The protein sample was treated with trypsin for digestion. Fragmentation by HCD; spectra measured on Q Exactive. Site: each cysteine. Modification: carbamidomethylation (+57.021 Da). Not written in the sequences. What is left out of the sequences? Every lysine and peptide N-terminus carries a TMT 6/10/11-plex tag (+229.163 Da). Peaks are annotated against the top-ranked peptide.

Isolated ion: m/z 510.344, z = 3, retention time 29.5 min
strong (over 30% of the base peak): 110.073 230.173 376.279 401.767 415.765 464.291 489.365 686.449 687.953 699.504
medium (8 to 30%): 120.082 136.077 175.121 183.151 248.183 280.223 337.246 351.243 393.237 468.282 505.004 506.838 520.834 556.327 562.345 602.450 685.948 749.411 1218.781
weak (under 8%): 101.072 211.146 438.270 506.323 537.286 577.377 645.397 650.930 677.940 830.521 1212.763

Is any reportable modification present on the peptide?
No, none.

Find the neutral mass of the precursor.
Evaluating 3 × (m/z − 1.00728) gives 1528.010 Da.

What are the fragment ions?
376.28 (y1 +K); 489.37 (y2 +I); 602.45 (y3 +I); 699.50 (y4 +P); 351.24 (b2^2 +KN); 830.52 (b3 +E); 415.77 (b3^2); 464.29 (b4^2 +P); 520.83 (b5^2 +I); 577.38 (b6^2 +I); 230.17 (whole tag)

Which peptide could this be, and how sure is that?
KNEPIIK, probability 99%

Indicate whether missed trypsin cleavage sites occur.
1, namely after K1.